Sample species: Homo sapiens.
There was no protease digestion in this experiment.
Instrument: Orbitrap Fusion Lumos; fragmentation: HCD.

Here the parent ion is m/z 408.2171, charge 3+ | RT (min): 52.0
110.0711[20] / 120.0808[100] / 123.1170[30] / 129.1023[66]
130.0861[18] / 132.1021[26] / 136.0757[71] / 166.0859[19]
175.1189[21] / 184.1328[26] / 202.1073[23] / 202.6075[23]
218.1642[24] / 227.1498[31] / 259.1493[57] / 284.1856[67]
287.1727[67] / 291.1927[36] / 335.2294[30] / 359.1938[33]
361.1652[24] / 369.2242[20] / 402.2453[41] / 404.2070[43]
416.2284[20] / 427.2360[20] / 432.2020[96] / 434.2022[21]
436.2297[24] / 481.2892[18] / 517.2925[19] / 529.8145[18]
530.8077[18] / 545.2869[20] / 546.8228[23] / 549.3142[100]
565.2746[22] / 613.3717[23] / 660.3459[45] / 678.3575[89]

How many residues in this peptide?
Peptide length = 10 residues.

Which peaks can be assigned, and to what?
132.1021 -> y1 +L; 402.2453 -> y3 +NR; 549.3142 -> y4 +F; 678.3575 -> y5 +E; 361.1652 -> b3 +GRM(+15.99); 432.2020 -> b4 +A; 545.2869 -> b5 +L; 660.3459 -> y5-18; 481.2892 -> b5-64; 404.2070 -> a4; 517.2925 -> a5; 120.0808 -> imm(F)

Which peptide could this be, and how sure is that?
* GRM(+15.99)ALEFNRL	99%

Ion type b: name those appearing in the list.
b3, b4 and b5.